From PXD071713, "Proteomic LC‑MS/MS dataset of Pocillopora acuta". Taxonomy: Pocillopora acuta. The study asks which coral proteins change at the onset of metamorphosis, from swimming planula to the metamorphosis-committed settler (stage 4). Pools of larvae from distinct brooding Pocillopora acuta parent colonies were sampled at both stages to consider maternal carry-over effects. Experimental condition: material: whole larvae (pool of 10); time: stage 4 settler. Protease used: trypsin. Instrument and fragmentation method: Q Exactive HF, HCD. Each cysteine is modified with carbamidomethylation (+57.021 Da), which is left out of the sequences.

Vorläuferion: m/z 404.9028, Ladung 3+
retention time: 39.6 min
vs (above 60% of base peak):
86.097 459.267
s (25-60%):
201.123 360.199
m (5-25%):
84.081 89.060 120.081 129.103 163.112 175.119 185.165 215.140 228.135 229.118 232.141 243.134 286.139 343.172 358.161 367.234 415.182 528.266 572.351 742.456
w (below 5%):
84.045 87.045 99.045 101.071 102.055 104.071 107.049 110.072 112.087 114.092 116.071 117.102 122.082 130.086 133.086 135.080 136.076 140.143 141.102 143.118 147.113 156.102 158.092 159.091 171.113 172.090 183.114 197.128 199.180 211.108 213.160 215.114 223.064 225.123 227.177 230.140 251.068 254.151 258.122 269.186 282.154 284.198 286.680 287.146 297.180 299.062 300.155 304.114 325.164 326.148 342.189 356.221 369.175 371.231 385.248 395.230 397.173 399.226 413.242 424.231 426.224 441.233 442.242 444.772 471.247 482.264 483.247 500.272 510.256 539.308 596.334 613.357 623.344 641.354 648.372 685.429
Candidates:
* DIELGLIVQGR | firm
Monoisotopic mass: 1211.6874 Da
Precursor mass error: -0.7 ppm
Explained intensity: 73%
Observed mass: 1211.687 Da
Order taken from the database: D1-I2
Annotated peaks:
ion	m/z
E-18 immonium	84.045
L/I immonium	86.097
Q immonium	101.071
E immonium	102.055
R-17 immonium	112.087
LG-28 internal	143.118
y1-17	158.092
LG internal	171.113
y3-17^2	172.090
y1	175.119
IV-28 internal	185.165
LI-28 internal	199.180
a2	201.123
b2-18	211.108
IV internal	213.160
y2-17	215.114
IE-28 internal	215.140
IE-18 internal	225.123
LI internal	227.177
VQ internal	228.135
b2	229.118
y4^2	230.140
y2	232.141
IE internal	243.134
LGL internal	284.198
y5^2	286.680
ELG internal	300.155
y3-18	342.189
y3-17	343.172
IEL internal	356.221
b3	358.161
y3	360.199
prec-17^3	399.226
IELG internal	413.242
y4-17	442.242
y4	459.267
b4	471.247
a5	500.272
b5-18	510.256
b5	528.266
y5	572.351
a6	613.357
b6-18	623.344
b6	641.354
y6	685.429
y7	742.456